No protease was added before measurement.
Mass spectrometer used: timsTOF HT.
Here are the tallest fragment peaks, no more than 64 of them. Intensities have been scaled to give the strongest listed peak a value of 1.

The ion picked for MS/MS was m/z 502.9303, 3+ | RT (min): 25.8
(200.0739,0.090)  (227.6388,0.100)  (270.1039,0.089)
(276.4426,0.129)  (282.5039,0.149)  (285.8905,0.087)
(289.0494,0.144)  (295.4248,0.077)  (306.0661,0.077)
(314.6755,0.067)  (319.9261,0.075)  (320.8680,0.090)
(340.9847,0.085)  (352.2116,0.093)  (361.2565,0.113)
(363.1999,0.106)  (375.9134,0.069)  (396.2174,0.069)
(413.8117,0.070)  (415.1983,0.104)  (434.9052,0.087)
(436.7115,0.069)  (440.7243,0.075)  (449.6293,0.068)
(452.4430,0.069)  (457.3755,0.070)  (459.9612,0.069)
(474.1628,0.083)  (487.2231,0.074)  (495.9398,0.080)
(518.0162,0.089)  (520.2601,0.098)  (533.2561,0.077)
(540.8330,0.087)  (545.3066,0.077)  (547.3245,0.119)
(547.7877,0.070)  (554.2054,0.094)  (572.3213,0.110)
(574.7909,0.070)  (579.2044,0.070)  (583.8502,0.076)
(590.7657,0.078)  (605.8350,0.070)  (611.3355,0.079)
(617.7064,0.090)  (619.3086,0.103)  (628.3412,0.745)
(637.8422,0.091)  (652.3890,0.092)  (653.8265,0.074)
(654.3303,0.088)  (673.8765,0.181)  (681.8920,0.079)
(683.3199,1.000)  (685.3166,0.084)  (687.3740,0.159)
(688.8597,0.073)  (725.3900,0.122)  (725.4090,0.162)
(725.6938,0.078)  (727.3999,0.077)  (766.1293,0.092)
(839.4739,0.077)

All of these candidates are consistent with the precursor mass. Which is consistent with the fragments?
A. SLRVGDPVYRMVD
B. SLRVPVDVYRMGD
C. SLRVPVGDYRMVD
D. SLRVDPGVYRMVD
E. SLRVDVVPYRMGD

Answer: A

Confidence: confident, 99%
Annotated peaks: 520.2601 [y4], 683.3199 [y5], 653.8265 [y11^2+], 628.3412 [b6], 314.6755 [b6^2+], 725.3900 [b7], 363.1999 [b7^2+], 572.3213 [b10^2+], 637.8422 [b11^2+], 687.3740 [b12^2+], 654.3303 [y11^2+ isotope]